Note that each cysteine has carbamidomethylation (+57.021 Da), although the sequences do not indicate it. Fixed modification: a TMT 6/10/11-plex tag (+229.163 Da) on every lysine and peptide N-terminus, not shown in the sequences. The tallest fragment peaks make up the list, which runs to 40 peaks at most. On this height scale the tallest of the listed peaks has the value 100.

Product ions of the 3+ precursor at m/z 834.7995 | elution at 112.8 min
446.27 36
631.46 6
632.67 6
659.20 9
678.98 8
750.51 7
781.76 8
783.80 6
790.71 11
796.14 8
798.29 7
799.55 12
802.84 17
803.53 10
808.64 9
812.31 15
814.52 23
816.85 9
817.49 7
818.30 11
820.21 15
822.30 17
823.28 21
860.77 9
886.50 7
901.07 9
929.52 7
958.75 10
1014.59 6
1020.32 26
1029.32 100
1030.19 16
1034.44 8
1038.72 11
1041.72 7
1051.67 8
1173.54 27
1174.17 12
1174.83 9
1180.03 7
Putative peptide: TDPSSLGATSASFNFGKK (prob. 90%)
PTMs: only the fixed ones | Monoisotopic mass: 2501.3734 Da | Precursor error: +1.3 ppm | Intensity explained: 42% | Cleavages seen: 7 of 17 | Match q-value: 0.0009 | Protein's organism: Homo sapiens | Measured neutral mass: 2501.377 Da
Peak labels: b(2) (446.27), y(8)(2+) (678.98), b(14)(2+) (783.80), y(3) (790.71), y(11)-H2O(2+) (799.55), y(11)(2+) (808.64), b(8) (958.75), y(16)-H2O(2+) (1020.32), y(16)(2+) (1029.32), b(9)-H2O (1041.72), y(5) (1051.67)

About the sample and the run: The origin of the sample is Homo sapiens. Cleaved with trypsin. MS/MS on Orbitrap Fusion, fragmentation by CID. Low-resolution MS/MS; allow 0.5 m/z on fragment masses.